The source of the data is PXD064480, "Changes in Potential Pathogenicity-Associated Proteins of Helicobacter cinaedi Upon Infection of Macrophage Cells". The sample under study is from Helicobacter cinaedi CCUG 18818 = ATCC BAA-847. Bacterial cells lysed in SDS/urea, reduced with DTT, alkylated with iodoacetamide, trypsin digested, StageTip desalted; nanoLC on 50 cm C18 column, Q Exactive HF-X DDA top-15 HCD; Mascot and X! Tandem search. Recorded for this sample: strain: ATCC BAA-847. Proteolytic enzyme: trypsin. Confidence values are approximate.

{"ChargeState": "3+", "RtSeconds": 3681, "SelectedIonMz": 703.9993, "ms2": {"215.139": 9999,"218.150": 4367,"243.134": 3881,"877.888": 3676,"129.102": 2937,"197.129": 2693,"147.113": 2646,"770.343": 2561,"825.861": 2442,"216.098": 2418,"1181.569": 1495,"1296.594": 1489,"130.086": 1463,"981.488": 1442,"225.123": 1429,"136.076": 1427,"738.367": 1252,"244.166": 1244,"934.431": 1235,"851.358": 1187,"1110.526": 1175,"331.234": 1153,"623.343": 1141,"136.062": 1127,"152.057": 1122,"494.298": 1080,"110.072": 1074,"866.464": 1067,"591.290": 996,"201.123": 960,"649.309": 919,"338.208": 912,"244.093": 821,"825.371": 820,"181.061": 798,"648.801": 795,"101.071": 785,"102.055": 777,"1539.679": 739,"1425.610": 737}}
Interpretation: ELLSQNEDAEDKDEYIAK (confidence 0.99)
Bonds covered: 14 of 17 | Taxon: Helicobacter cinaedi | Precursor neutral mass: 2108.976 Da | Order taken from the database: E1-L2, S4-Q5, N6-E7
Ion assignments:
a2 215.14
y2 218.15
b2 243.13
y15²⁺ 877.89
y1-H2O 129.10
y1 147.11
y13²⁺ 770.34
y14-NH3²⁺ 825.86
internal SQ 216.10
y10 1181.57
y11 1296.59
y1-NH3 130.09
y8 981.49
b2-H2O 225.12
immonium Y 136.08
y6 738.37
y16²⁺ 934.43
y9 1110.53
y3 331.23
y5 623.34
y4 494.30
y7 866.46
y10²⁺ 591.29
y2-NH3 201.12
b3-H2O 338.21
internal NE 244.09
y14-H2O²⁺ 825.37
y11²⁺ 648.80
immonium Q 101.07
a1 102.06
y13 1539.68